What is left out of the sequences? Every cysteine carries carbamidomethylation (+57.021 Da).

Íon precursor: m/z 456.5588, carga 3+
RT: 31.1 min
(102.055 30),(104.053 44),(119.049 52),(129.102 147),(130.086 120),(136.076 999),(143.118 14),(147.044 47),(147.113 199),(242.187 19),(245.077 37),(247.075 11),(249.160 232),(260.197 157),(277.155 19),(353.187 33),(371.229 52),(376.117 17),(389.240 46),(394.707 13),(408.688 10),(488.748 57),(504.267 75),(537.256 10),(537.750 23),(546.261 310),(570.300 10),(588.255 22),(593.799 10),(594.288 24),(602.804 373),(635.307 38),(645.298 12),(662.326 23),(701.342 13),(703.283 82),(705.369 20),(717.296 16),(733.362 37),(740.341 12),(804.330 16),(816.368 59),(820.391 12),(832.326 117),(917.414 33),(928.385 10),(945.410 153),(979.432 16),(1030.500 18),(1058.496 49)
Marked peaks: 147.11 = y1 +K | 260.20 = y2 +L | 389.24 = y3 +E | 504.27 = y4 +D | 635.31 = y5 +M | 820.39 = y7 +NA | 488.75 = y8^2 +R | 546.26 = y9^2 +D | 602.80 = y10^2 +L | 277.16 = b2 +YL | 662.33 = b5 +DRN | 733.36 = b6 +A | 979.43 = b8 +MD | 129.10 = y1-H2O | 130.09 = y1-NH3 | 242.19 = y2-H2O | 371.23 = y3-H2O | 537.26 = y9-H2O^2 | 537.75 = y9-NH3^2 | 593.80 = y10-H2O^2 | 594.29 = y10-NH3^2 | 645.30 = b5-NH3 | 249.16 = a2 | 705.37 = a6 | 245.08 = int(DE) | 247.08 = int(MD) | 376.12 = int(MDE) | 102.06 = immonium E | 104.05 = immonium M | 136.08 = immonium Y
Candidates, best first:
- YLDRNAMDELK (firm, 99%)
PTMs: none; Molecular formula: C58H94N16O20S; Monoisotopic mass: 1366.6551 Da; Precursor mass error: -0.4 ppm; Bond coverage: 10 of 10; Protein: Allophycocyanin subunit beta-18 (apcF, P74551); Position in protein: 18-28; Protein's organism: Synechocystis sp.; Measured neutral mass: 1366.655 Da; Stretches of unproven order: none

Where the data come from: The sample material stems from Synechocystis sp. PCC 6803 substr. GT-I. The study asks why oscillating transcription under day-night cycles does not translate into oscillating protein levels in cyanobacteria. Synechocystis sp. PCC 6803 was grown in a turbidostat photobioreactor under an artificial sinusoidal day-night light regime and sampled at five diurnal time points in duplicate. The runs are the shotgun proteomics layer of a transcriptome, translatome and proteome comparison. The digest was prepared with trypsin. MS instrument: Q Exactive HF | fragmentation: HCD.